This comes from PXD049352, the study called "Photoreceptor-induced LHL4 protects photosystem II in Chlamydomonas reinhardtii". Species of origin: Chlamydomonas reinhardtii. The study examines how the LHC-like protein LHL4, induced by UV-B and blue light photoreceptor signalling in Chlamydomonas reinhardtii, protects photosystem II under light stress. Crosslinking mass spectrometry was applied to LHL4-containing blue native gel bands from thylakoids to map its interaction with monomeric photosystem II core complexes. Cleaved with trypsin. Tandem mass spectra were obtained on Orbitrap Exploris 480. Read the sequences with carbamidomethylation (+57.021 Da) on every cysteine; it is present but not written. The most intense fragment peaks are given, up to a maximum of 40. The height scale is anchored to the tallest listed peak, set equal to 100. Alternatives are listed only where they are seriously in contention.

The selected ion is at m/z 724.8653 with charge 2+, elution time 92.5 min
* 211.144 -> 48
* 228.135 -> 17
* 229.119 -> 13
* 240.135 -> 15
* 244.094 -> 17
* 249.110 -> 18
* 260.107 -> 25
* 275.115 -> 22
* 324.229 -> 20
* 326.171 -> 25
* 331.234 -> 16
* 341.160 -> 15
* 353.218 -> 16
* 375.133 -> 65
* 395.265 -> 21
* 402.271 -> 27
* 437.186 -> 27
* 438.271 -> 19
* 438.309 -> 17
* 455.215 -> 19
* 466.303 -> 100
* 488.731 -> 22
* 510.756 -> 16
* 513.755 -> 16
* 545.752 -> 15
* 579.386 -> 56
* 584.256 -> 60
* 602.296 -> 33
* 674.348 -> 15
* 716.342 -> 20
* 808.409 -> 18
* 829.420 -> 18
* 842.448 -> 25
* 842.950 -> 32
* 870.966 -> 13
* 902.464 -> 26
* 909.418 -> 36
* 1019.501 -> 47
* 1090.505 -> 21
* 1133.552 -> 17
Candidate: TPGFAGANLM(ox)NLLN (prob. 75%); alternatively other (prob. 25%)
Fragment ions:
602.30 → b7
716.34 → b8 +N
829.42 → b9 +L
1090.51 → b11 +M(ox)N
229.12 → y2-NH3
228.14 → a3